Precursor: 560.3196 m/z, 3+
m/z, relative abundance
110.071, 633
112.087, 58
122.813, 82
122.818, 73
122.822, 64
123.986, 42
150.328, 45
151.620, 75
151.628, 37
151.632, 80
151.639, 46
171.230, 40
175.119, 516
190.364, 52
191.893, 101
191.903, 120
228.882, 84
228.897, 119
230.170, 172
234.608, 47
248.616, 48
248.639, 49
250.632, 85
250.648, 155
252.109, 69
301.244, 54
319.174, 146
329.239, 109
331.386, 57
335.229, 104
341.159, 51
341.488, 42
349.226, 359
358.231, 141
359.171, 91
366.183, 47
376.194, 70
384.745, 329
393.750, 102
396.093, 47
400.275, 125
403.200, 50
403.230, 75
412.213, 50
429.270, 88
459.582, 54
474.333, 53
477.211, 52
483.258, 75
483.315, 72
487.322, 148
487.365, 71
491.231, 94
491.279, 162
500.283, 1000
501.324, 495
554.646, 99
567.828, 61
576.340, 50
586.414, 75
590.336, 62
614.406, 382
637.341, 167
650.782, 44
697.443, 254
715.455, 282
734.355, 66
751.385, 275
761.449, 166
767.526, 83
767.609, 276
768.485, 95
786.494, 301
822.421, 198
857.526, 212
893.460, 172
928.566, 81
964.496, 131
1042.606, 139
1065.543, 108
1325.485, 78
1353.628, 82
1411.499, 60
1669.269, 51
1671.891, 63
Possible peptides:
* (tmt)-VATLTAAANHPLDR [near certain, 99%]
Chemical formula: C70[13C]4H124N21[15N]O22; Theoretical neutral mass: 1677.9365 Da; Mass error: +0.3 ppm; Matched intensity: 61%; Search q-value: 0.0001; Neutral mass: 1677.937 Da
Assigned peaks: 110.071 imm H; 112.087 imm R-17; 175.119 y1; 230.170 intact tag; 250.648 y4^2; 252.109 int(NH); 301.244 a1; 319.174 y5^2; 329.239 b1; 376.194 y6^2; 400.275 b2; 403.200 y7-17^2; 403.230 y3; 483.258 y4-17; 483.315 b3-18; 500.283 y4; 501.324 b3; 554.646 p-17^3; 586.414 a4; 590.336 b10^2; 614.406 b4; 637.341 y5; 697.443 b5-18; 715.455 b5; 734.355 y6-17; 751.385 y6; 768.485 b6-18; 786.494 b6; 822.421 y7; 857.526 b7; 893.460 y8; 928.566 b8; 964.496 y9; 1042.606 b9; 1065.543 y10

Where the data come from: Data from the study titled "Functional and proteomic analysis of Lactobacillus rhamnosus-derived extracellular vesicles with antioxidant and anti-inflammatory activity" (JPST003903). The sample analysed here came from Lacticaseibacillus rhamnosus. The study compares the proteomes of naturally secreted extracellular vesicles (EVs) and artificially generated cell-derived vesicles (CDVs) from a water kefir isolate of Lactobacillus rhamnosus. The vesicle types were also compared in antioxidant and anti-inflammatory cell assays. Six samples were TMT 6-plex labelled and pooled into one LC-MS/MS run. Recorded for this sample: strain: BS-Pro-8 (KCTC 15876BP); material: bacterial vesicles (extracellular vesicles and cell-derived vesicles, pooled); method: TMT 6-plex, nano-LC C18, Orbitrap Exploris 480; tmt channels: extracellular vesicles and cell-derived vesicles. Protein cleavage by trypsin. How were the ions fragmented? By HCD.